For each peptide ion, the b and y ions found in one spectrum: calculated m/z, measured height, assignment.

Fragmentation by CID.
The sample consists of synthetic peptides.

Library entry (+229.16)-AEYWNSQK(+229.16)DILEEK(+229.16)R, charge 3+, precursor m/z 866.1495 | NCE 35
266.692 0.070 y2^2, 301.207 0.060 b1, 331.213 0.030 y3^2, 395.735 0.010 y4^2
430.250 0.160 b2, 452.277 0.010 y5^2, 508.819 0.460 y6^2, 532.377 0.240 y2
566.332 0.030 y7^2, 593.313 0.120 b3, 661.419 0.120 y3, 733.396 0.090 b8^2
744.961 0.060 y8^2, 779.393 0.090 b4, 790.909 1.000 b9^2, 808.990 0.180 y9^2
847.451 0.160 b10^2, 852.506 0.110 y10^2, 893.435 0.090 b5, 903.546 0.160 y5
909.528 0.140 y11^2, 968.514 0.270 b12^2, 980.468 0.020 b6, 1002.568 0.170 y12^2
1016.630 0.340 y6, 1033.036 0.380 b13^2, 1084.099 0.410 y13^2, 1108.526 0.050 b7
1131.657 0.080 y7, 1148.620 0.250 y14^2, 1211.665 0.470 b14^2, 1465.784 0.010 b8
1488.915 0.030 y8, 1580.811 0.180 b9, 1936.022 0.030 b12

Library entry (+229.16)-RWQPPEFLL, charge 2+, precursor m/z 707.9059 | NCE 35
245.186 0.020 y2, 386.271 0.050 b1, 399.235 0.040 b4^2, 447.761 0.060 b5^2
512.282 0.790 b6^2, 521.297 0.010 y4, 572.351 0.130 b2, 585.817 0.780 b7^2
618.350 0.040 y5, 642.359 1.000 b8^2, 700.409 0.400 b3, 715.403 0.340 y6
797.462 0.040 b4, 843.461 0.010 y7, 1023.557 0.110 b6, 1170.626 0.130 b7
1283.710 0.040 b8

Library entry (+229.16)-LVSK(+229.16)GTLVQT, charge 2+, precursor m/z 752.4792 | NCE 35
248.124 0.010 y2, 343.254 0.110 b1, 442.323 0.080 b2, 472.321 0.030 b5^2
522.845 0.190 b6^2, 529.355 0.030 b3, 579.387 0.560 b7^2, 581.356 0.010 y9^2
628.921 0.900 b8^2, 692.950 1.000 b9^2, 886.613 0.030 b4, 943.634 0.030 b5
975.604 0.040 y7, 1044.682 0.040 b6, 1062.636 0.110 y8, 1157.766 0.070 b7
1161.704 0.100 y9, 1256.834 0.080 b8